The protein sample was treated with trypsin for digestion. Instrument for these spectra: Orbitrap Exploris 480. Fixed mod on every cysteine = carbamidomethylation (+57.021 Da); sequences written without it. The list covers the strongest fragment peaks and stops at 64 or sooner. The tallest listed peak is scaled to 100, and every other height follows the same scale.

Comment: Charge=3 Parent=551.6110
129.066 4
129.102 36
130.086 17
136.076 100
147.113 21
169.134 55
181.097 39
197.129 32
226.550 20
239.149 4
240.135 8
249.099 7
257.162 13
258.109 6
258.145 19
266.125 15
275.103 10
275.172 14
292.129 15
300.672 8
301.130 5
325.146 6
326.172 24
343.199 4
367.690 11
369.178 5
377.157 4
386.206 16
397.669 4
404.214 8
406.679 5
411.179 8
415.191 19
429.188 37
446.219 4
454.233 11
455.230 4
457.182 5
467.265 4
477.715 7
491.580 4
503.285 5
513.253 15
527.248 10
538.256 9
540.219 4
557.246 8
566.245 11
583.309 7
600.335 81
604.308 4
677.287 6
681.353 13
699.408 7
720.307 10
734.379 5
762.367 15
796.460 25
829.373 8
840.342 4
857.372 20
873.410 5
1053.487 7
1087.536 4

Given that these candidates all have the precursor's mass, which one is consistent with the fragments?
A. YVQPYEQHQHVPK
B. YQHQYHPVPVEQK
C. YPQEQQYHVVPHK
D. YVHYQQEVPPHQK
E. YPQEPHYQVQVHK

B (YQHQYHPVPVEQK). In terms of matched b and y ions, the counts are 1 for A, 18 for B, 1 for C, 2 for D and 1 for E.

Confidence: firm, 99%
Peak assignments: y1 +K (147.113); y2 +Q (275.172); y3 +E (404.214); y4 +V (503.285); y5 +P (600.335); y5++ (300.672); y6 +V (699.408); y7 +P (796.460); y8++ +H (467.265); y11++ +HQY (681.353); b2 +YQ (292.129); b3 +H (429.188); b4 +Q (557.246); b5 +Y (720.307); b6 +H (857.372); b7++ +P (477.715); b8 +V (1053.487); b8++ (527.248); y1-H2O (129.102); y1-NH3 (130.086); y2-H2O (257.162); y2-NH3 (258.145); y3-H2O (386.206); y5-NH3 (583.309); y10-NH3++ (604.308); b2-NH3 (275.103); b3-H2O (411.179); b4-NH3 (540.219); b6-NH3 (840.342); a6 (829.373); int PV-CO (169.134); int PV (197.129); int EQ (258.109); int QH (266.125); int YH (301.130); int PVE (326.172); int PVEQ (454.233); int HQYH (566.245); immonium Y (136.076)